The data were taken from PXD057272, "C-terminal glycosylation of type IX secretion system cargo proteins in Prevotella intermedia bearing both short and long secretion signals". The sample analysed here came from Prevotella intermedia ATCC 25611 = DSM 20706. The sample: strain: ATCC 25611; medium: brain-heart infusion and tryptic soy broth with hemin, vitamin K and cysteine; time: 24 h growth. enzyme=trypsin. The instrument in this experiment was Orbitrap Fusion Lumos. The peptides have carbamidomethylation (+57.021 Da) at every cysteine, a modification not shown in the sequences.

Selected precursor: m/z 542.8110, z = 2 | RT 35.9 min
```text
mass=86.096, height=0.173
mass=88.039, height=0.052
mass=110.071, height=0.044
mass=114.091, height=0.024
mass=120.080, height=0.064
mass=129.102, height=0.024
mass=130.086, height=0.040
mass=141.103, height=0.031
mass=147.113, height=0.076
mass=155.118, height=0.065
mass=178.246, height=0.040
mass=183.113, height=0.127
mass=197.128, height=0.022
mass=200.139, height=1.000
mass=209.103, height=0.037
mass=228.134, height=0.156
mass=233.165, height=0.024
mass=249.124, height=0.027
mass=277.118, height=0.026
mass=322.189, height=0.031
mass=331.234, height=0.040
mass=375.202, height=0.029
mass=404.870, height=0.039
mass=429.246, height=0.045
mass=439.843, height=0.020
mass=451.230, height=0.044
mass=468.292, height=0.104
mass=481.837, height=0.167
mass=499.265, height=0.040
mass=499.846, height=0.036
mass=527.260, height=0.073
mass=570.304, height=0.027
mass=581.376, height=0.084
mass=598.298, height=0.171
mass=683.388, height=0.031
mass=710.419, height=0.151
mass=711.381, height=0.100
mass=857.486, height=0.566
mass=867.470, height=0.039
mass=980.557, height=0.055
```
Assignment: NIFELHALK
How sure: 0.99
Monoisotopic mass: 1083.6077 Da | Precursor mass error: -0.2 ppm | Share of listed intensity explained: 72% | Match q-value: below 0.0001
Marked peaks:
147.11 y1+
331.23 y3+
468.29 y4+
581.38 y5+
710.42 y6+
857.49 y7+
429.25 y7++
228.13 b2+
375.20 b3+
129.10 y1-H2O+
130.09 y1-NH3+
200.14 a2+
209.10 internal HA
249.12 internal FE-CO
277.12 internal FE
322.19 internal LHA
451.23 internal ELHA
527.26 internal FELH
86.10 immonium L/I
110.07 immonium H
120.08 immonium F